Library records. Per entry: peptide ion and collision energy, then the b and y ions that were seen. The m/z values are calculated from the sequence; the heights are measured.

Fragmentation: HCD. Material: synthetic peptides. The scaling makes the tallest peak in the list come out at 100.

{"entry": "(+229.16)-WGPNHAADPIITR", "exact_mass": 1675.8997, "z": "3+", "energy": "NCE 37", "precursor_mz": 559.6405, "peakList": [[175.12,8,"y1"],[276.17,2,"y2"],[300.20,1,"y5^2+"],[389.25,2,"y3"],[411.22,28,"b5^2+"],[416.25,8,"b1"],[446.73,10,"b6^2+"],[473.27,14,"b2"],[482.25,3,"b7^2+"],[497.28,3,"y9^2+"],[502.33,3,"y4"],[539.77,13,"b8^2+"],[554.30,2,"y10^2+"],[599.39,100,"y5"],[631.34,2,"y12^2+"],[684.37,69,"b4"],[714.41,6,"y6"],[785.45,17,"y7"],[821.43,1,"b5"],[856.49,15,"y8"],[993.55,1,"y9"],[1078.53,1,"b8"]]}

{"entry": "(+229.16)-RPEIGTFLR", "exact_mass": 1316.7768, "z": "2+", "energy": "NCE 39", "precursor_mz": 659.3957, "peakList": [[175.12,84,"y1"],[288.20,5,"y2"],[386.27,61,"b1"],[391.74,2,"b5^2+"],[435.27,5,"y3"],[442.26,10,"b6^2+"],[466.76,2,"y8^2+"],[515.80,24,"b7^2+"],[536.32,2,"y4"],[572.34,17,"b8^2+"],[593.34,8,"y5"],[612.37,11,"b3"],[706.42,26,"y6"],[835.47,3,"y7"],[883.52,7,"b6"],[932.52,100,"y8"],[1030.59,16,"b7"],[1143.67,19,"b8"]]}

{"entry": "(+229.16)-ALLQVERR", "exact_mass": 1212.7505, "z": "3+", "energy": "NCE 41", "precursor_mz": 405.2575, "peakList": [[166.11,19,"y2^2+"],[175.12,66,"y1"],[280.17,2,"y4^2+"],[301.21,96,"b1"],[331.22,5,"y2"],[344.20,2,"y5^2+"],[400.74,5,"y6^2+"],[414.29,100,"b2"],[457.28,5,"y7^2+"],[460.26,3,"y3"],[527.38,28,"b3"],[559.33,4,"y4"],[655.43,9,"b4"],[687.39,3,"y5"],[800.47,2,"y6"],[883.55,1,"b6"]]}

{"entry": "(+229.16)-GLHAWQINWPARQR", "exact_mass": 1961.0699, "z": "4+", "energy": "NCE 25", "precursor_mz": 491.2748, "peakList": [[175.12,9,"y1"],[269.17,78,"b3^2+"],[304.69,37,"b4^2+"],[314.19,4,"y5^2+"],[397.73,20,"b5^2+"],[400.28,27,"b2"],[452.24,8,"y10^3+"],[459.28,5,"y3"],[461.76,19,"b6^2+"],[464.25,18,"y7^2+"],[475.92,7,"y11^3+"],[518.30,4,"b7^2+"],[520.79,45,"y8^2+"],[537.33,41,"b3"],[575.32,12,"b8^2+"],[584.82,100,"y9^2+"],[608.37,21,"b4"],[677.86,95,"y10^2+"],[713.38,59,"y11^2+"]]}

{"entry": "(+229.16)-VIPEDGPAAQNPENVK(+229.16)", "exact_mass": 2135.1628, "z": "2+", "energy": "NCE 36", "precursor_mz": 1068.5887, "peakList": [[329.24,100,"b1"],[376.28,31,"y1"],[442.32,100,"b2"],[475.34,11,"y2"],[589.39,17,"y3"],[668.42,7,"b4"],[718.43,2,"y4"],[783.45,61,"b5"],[815.48,69,"y5"],[840.47,7,"b6"],[847.93,10,"y14^2+"],[904.47,7,"y15^2+"],[929.53,20,"y6"],[1008.56,7,"b8"],[1057.58,11,"y7"],[1079.59,7,"b9"],[1128.62,9,"y8"],[1207.65,6,"b10"],[1296.71,3,"y10"],[1321.69,14,"b11"],[1353.73,36,"y11"],[1468.76,3,"y12"],[1694.85,28,"y14"],[1807.94,3,"y15"]]}

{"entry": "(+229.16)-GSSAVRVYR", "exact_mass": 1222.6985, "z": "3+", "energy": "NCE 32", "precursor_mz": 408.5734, "peakList": [[175.12,67,"y1"],[287.19,4,"b1"],[297.18,1,"y4^2+"],[338.18,17,"y2"],[346.71,3,"y5^2+"],[374.22,11,"b2"],[382.23,3,"y6^2+"],[394.23,42,"b6^2+"],[425.75,6,"y7^2+"],[437.25,51,"y3"],[443.77,12,"b7^2+"],[461.26,53,"b3"],[469.26,8,"y8^2+"],[525.30,31,"b8^2+"],[532.29,100,"b4"],[631.36,14,"b5"]]}

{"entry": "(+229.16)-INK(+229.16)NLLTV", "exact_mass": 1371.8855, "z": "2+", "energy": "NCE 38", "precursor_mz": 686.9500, "peakList": [[219.13,7,"y2"],[343.25,15,"b1"],[457.30,11,"b2"],[464.80,54,"b4^2+"],[521.34,100,"b5^2+"],[577.89,75,"b6^2+"],[628.41,28,"b7^2+"],[814.56,1,"b3"],[916.60,2,"y6"],[928.60,3,"b4"],[1030.65,6,"y7"],[1041.68,2,"b5"],[1154.77,1,"b6"]]}

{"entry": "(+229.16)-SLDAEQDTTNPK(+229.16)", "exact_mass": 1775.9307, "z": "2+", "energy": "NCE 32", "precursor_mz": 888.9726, "peakList": [[317.20,16,"b1"],[376.28,8,"y1"],[430.29,13,"b2"],[473.33,100,"y2"],[545.31,66,"b3"],[587.37,16,"y3"],[616.35,11,"b4"],[688.42,9,"y4"],[745.39,20,"b5"],[789.47,30,"y5"],[873.45,9,"b6"],[904.49,8,"y6"],[988.48,29,"b7"],[1032.55,9,"y7"],[1089.53,5,"b8"],[1161.59,5,"y8"],[1190.57,6,"b9"],[1232.63,18,"y9"],[1304.62,19,"b10"],[1347.66,5,"y10"],[1460.74,2,"y11"]]}

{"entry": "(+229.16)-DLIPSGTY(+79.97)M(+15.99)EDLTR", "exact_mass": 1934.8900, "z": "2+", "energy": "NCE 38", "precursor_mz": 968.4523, "peakList": [[175.12,17,"y1"],[276.17,5,"y2"],[345.20,71,"b1"],[389.25,35,"y3"],[458.28,100,"b2"],[504.28,10,"y4"],[571.37,79,"b3"],[633.32,4,"y5"],[683.27,1,"y11^2+"],[755.45,4,"b5"],[812.47,2,"b6"],[913.52,9,"b7"],[1365.54,3,"y11"]]}

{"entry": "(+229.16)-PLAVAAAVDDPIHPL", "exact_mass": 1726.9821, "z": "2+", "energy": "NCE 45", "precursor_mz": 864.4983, "peakList": [[229.15,41,"y2"],[327.22,3,"b1"],[366.21,5,"y3"],[440.31,56,"b2"],[511.34,100,"b3"],[610.41,71,"b4"],[681.45,69,"b5"],[752.49,53,"b6"],[823.52,34,"b7"],[922.59,4,"b8"],[1037.62,5,"b9"],[1152.65,11,"b10"]]}

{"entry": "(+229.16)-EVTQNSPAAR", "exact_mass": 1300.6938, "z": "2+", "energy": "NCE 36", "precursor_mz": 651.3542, "peakList": [[175.12,81,"y1"],[359.21,69,"b1"],[414.25,32,"y4"],[458.28,43,"b2"],[501.28,15,"y5"],[559.33,29,"b3"],[615.32,30,"y6"],[687.39,46,"b4"],[801.43,44,"b5"],[844.43,68,"y8"],[888.46,98,"b6"],[943.50,100,"y9"],[1056.55,30,"b8"],[1127.59,37,"b9"]]}

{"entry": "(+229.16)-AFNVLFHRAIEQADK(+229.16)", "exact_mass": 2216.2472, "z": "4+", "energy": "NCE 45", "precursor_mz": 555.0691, "peakList": [[246.15,1,"y2^2+"],[301.21,28,"b1"],[376.28,38,"y1"],[448.28,36,"b2"],[491.30,20,"y2"],[562.32,100,"b3"],[580.34,4,"y8^2+"],[607.85,5,"b8^2+"],[643.37,3,"b9^2+"],[648.86,4,"y9^2+"],[661.39,28,"b4"],[690.40,4,"y4"],[699.91,2,"b10^2+"],[722.40,9,"y10^2+"],[764.44,3,"b11^2+"],[774.47,7,"b5"],[778.94,2,"y11^2+"],[819.44,3,"y5"],[921.54,3,"b6"],[932.53,2,"y6"],[1003.56,4,"y7"]]}

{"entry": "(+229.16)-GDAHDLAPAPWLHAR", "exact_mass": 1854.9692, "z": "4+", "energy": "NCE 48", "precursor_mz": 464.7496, "peakList": [[175.12,21,"y1"],[192.11,3,"y3^2+"],[246.16,8,"y2"],[287.19,1,"b1"],[305.66,23,"b4^2+"],[363.17,100,"b5^2+"],[383.21,11,"y3"],[402.22,37,"b2"],[419.72,15,"b6^2+"],[455.24,6,"b7^2+"],[473.26,35,"b3"],[474.26,6,"y8^2+"],[496.30,12,"y4"],[610.31,3,"b4"],[682.38,7,"y5"],[725.34,9,"b5"],[779.43,4,"y6"],[838.43,2,"b6"],[850.47,1,"y7"],[909.46,1,"b7"]]}

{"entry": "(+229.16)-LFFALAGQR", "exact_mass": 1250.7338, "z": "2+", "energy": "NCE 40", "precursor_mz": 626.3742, "peakList": [[175.12,67,"y1"],[303.18,5,"y2"],[343.25,76,"b1"],[360.20,10,"y3"],[431.24,16,"y4"],[490.32,45,"b2"],[544.32,13,"y5"],[615.36,26,"y6"],[637.39,53,"b3"],[708.43,100,"b4"],[762.43,40,"y7"],[821.51,59,"b5"],[892.55,24,"b6"],[909.49,75,"y8"],[949.57,17,"b7"]]}